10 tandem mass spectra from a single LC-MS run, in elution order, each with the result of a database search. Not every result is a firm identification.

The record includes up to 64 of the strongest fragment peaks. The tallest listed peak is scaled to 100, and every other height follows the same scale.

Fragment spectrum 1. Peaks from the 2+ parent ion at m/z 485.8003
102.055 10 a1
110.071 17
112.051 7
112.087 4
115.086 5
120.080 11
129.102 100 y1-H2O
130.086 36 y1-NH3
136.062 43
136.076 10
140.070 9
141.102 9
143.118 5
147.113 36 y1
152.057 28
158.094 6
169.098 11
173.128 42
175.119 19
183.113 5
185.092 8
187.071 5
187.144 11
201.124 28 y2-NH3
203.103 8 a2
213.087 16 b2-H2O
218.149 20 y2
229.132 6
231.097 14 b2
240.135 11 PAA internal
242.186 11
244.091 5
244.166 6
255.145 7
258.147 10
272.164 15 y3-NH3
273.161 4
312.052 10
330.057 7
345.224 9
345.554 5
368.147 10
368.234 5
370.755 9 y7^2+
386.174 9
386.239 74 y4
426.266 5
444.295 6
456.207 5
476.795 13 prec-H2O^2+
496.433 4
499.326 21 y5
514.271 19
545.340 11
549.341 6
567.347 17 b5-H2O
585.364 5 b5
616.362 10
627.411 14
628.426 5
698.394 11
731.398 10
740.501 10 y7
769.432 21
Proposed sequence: ETIKIPAAK (confidence 0.99)
Modified residues: none | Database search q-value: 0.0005

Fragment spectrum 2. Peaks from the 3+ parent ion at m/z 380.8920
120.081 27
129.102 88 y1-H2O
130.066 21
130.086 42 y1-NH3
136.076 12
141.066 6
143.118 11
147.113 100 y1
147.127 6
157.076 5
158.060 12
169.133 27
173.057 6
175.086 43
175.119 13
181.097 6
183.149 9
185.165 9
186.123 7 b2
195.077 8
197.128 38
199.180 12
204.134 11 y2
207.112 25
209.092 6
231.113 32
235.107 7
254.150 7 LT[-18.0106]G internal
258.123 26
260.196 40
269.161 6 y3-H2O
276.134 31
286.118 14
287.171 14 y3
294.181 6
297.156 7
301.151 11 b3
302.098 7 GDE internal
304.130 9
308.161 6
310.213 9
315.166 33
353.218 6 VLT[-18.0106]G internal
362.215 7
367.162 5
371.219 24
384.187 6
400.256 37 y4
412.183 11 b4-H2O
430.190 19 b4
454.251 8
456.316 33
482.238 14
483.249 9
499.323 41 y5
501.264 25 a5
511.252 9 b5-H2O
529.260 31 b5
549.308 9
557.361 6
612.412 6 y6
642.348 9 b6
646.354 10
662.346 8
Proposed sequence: KGDEVIVLT[-18.0106]GK (confidence 0.90)
Modified residues: dehydration on T9 | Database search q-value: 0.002

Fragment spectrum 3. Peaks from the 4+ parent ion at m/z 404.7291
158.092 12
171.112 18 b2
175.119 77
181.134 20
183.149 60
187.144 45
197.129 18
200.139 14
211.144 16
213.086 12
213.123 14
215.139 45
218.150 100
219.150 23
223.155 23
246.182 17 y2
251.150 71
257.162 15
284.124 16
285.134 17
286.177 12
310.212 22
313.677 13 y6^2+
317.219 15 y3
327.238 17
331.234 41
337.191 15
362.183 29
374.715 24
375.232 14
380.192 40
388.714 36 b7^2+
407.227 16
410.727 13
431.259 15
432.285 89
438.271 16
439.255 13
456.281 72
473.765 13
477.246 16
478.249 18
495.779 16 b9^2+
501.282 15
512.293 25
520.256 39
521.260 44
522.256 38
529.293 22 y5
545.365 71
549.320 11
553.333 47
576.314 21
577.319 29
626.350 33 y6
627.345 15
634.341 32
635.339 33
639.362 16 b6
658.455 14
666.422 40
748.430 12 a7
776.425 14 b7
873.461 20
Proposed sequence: AVFHALHLTPPDAVK (confidence 0.85)
Modified residues: none | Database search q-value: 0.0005

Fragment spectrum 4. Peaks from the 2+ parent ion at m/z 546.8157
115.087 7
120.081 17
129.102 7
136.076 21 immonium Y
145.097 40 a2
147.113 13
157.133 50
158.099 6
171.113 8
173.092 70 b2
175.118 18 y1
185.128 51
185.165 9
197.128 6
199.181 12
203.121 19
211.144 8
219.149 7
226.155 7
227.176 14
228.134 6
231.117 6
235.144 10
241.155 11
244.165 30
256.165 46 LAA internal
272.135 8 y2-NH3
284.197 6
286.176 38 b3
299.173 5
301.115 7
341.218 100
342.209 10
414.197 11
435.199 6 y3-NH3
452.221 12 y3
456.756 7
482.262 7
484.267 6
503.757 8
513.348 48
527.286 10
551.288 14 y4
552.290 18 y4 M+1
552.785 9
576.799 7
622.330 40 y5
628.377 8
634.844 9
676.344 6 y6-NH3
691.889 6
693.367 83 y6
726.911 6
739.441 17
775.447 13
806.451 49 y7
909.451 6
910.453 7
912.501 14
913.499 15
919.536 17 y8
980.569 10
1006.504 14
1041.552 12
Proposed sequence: TALLAAVYNR with an M+1 precursor (confidence 0.99)
Modified residues: none | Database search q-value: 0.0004

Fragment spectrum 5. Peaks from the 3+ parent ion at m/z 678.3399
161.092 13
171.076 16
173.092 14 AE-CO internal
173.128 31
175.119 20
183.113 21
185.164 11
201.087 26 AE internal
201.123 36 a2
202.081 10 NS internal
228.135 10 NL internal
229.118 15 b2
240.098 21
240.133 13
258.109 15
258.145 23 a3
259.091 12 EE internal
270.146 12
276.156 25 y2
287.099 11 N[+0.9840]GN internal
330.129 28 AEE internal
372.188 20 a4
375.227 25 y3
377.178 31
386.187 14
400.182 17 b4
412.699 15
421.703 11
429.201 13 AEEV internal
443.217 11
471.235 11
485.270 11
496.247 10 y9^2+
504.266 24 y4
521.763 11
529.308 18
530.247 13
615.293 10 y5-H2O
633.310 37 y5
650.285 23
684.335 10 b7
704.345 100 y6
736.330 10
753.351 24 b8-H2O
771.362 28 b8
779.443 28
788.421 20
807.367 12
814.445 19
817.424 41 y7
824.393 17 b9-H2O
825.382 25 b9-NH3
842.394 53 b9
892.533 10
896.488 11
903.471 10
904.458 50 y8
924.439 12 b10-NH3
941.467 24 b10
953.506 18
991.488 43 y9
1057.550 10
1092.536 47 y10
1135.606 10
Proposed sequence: IN[+0.9840]GNLGNSAVTSSLAEEVEK (confidence 0.90) / INGN[+0.9840]LGNSAVTSSLAEEVEK (confidence 0.10)
Modified residues: deamidation on N2

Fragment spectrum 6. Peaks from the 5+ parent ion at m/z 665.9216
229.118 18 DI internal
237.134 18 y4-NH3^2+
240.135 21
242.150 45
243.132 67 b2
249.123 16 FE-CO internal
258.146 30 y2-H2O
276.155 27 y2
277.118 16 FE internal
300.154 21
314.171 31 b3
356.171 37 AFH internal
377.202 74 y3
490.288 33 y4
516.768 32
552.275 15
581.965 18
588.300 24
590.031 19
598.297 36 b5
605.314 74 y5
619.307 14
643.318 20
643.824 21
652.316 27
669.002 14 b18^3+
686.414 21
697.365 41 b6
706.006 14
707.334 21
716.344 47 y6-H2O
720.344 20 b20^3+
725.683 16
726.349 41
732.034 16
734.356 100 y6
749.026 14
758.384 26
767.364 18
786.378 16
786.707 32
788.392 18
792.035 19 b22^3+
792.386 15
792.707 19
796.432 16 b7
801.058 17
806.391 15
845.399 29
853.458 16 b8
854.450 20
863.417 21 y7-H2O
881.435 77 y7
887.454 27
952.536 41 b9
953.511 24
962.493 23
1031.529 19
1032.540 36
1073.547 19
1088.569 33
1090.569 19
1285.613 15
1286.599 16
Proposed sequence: LEAFHVVGVKPGFNNHEEN[-17.0265]GQSAFEDITEK (confidence 0.20) / LEAFHVVGVKPGFN[-17.0265]NHEENGQSAFEDITEK (confidence 0.20) / LEAFHVVGVKPGFNN[-17.0265]HEENGQSAFEDITEK (confidence 0.20) / LEAFHVVGVKPGFNNHEENGQ[-17.0265]SAFEDITEK (confidence 0.05)

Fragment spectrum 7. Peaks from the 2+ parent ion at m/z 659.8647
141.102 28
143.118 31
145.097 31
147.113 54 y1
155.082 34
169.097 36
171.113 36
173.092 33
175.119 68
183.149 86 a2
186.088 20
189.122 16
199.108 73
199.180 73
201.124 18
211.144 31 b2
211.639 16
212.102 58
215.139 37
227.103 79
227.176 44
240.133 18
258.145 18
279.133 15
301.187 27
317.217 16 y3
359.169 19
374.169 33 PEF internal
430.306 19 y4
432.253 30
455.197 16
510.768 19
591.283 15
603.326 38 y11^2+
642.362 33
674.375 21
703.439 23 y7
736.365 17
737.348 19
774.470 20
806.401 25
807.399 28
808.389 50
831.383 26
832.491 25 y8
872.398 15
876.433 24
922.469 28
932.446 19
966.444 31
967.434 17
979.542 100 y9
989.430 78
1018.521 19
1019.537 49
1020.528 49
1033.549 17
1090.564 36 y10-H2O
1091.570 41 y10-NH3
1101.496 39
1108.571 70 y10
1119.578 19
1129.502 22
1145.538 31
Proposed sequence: LPEFETATLGLK (confidence 0.99)
Modified residues: none | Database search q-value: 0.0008

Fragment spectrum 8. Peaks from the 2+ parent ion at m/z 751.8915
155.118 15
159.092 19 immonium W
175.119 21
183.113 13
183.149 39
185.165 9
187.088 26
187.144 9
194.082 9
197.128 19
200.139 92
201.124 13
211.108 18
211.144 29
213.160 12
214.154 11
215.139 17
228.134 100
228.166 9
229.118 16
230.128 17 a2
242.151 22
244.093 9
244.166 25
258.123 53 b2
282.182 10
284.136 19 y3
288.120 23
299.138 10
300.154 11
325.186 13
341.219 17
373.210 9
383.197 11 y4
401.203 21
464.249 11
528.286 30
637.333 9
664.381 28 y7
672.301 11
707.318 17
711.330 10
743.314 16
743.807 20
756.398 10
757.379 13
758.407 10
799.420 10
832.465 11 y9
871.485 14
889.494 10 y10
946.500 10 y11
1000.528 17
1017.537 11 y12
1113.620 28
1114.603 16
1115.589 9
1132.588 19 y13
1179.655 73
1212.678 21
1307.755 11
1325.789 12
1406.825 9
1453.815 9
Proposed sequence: AWLDAGGPAPALVAGH (confidence 0.99)
Modified residues: none | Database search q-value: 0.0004

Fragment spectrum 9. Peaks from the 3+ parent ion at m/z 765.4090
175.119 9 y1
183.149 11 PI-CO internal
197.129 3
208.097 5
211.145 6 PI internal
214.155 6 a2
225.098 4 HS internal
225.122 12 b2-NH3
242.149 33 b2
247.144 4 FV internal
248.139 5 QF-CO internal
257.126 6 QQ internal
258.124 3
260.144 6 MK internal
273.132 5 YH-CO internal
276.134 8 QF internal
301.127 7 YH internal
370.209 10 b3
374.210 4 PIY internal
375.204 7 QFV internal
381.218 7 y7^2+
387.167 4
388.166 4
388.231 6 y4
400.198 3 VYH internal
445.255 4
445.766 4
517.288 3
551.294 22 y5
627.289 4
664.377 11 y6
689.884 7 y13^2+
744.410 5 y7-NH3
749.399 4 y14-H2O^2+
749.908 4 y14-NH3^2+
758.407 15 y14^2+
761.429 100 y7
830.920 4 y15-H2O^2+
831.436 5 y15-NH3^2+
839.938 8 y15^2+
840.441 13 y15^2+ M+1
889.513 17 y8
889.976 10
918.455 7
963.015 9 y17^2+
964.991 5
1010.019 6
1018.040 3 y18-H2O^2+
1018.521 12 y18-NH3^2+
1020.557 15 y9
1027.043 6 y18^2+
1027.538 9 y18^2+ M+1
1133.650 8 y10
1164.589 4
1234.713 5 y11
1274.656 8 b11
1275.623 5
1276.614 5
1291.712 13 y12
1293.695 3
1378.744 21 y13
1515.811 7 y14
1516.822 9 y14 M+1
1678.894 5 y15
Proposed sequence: LQQFVYHSGTLMKPIYAAAR (confidence 0.99)
Modified residues: none | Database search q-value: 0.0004

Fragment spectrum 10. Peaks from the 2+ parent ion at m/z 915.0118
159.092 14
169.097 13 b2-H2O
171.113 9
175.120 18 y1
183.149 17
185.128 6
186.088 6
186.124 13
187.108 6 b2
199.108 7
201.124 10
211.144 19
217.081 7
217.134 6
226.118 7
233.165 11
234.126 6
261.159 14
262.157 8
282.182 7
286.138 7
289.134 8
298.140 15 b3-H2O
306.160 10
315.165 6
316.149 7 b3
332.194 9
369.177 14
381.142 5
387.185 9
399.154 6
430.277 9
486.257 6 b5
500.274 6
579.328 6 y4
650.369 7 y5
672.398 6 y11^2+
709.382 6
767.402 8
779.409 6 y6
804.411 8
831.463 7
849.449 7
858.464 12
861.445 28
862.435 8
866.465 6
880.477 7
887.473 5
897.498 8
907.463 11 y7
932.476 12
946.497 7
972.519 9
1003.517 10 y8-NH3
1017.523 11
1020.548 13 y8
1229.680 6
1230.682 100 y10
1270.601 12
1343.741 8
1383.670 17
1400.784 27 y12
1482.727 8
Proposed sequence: VSEIGLPLLQQ[+0.9840]AYQLR (confidence 0.95)
Modified residues: deamidation on Q11 | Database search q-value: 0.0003

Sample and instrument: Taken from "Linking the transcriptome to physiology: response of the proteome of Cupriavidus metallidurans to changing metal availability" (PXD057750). The sample derives from Cupriavidus metallidurans CH34. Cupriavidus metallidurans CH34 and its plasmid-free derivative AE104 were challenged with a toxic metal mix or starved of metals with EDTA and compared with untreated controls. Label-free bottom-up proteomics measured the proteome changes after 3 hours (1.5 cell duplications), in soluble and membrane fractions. The sample: medium: Tris-buffered mineral salt medium with sodium gluconate. The protease here was trypsin. Instrument: Orbitrap Exploris 480; fragmentation: HCD.